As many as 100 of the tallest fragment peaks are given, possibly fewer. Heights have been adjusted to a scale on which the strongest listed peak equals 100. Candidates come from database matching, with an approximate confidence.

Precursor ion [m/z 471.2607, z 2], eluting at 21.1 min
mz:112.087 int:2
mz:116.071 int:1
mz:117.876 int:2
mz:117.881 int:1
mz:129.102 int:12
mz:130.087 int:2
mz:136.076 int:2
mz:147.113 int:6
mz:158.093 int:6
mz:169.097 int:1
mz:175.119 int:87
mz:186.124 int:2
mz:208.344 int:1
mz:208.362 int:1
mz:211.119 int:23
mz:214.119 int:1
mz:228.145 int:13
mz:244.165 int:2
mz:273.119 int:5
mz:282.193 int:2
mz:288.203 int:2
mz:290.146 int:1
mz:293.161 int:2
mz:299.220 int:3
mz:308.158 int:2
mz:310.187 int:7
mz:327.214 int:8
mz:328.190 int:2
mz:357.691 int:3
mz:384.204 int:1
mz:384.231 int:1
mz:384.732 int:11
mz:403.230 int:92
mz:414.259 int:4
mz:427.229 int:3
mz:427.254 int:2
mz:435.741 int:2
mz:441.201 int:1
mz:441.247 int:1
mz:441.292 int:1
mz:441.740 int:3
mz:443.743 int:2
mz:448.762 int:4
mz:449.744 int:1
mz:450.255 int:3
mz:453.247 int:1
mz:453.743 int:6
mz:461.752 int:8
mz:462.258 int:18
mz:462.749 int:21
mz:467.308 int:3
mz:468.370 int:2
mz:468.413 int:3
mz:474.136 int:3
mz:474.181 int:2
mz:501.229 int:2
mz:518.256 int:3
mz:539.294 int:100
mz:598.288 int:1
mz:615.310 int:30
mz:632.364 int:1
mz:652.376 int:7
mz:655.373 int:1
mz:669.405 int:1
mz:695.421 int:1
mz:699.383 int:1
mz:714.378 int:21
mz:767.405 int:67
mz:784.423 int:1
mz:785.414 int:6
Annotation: 539.294: b5 | 403.230: y3 | 175.119: y1 | 767.405: b7 | 615.310: y5 | 211.119: b2-17 | 714.378: y6 | 462.749: p-17^2 | 462.258: p-18^2 | 228.145: b2 | 327.214: b3 | 652.376: b6 | 310.187: b3-17 | 158.093: y1-17 | 273.119: y2-17 | 357.691: y6^2 | 299.220: a3 | 518.256: y4 | 427.229: y7-17^2 | 308.158: y5^2 | 112.087: imm R-17 | 435.741: y7^2 | 501.229: y4-17 | 598.288: y5-17 | 441.201: int PDLD | 384.204: b7^2 | 290.146: y2
Match: ARVPDLDR
Est. probability: 0.99
Also possible: -
Modified residues: none
Precursor mass error: -2.3 ppm
Bond coverage: 7 of 7
Precursor neutral mass: 940.507 Da

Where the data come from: Recorded for this sample: run type: standard. Tandem mass spectra were obtained by HCD. These are synthetic peptides, not a digest.